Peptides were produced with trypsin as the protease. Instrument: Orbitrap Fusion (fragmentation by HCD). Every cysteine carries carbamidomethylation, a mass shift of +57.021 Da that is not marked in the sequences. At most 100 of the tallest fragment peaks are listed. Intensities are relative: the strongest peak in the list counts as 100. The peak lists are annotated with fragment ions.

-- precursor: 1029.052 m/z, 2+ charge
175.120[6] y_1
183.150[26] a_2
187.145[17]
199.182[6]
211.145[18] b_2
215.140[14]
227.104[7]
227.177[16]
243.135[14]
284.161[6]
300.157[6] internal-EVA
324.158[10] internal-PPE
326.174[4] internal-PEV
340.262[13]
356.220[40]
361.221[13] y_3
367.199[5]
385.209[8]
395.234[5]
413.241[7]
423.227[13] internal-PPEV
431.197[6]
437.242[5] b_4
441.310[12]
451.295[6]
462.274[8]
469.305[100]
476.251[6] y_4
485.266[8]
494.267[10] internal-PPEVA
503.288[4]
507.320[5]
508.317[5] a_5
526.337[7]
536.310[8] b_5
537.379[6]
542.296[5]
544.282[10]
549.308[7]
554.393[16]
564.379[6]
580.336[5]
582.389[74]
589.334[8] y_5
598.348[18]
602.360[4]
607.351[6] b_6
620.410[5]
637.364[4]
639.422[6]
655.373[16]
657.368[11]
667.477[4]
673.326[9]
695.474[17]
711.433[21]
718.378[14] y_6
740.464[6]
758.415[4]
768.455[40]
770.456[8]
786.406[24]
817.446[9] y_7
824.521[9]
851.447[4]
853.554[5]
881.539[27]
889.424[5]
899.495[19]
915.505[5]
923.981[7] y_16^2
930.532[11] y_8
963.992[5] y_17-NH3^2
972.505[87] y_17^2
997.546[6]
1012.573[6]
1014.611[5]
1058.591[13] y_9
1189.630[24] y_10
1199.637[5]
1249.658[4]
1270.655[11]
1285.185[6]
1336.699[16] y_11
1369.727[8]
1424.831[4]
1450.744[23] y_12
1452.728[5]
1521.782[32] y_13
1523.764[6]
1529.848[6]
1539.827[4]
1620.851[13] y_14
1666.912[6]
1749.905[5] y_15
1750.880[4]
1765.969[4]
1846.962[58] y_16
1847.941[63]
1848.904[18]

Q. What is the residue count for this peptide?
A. It has 18 residues.

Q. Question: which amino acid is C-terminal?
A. The residue is arginine (R).

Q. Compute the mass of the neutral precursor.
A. 2056.089 Da, obtained as 2 × (m/z − 1.00728).

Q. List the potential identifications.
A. LPPEVANFMQLVELDVSR
Estimated confidence: 0.99
Other possibilities: n/a

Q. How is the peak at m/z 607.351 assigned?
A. m/z 607.351 is b_6: the first 6 residues (LPPEVA), charge 1+.

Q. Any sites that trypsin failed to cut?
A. None were missed.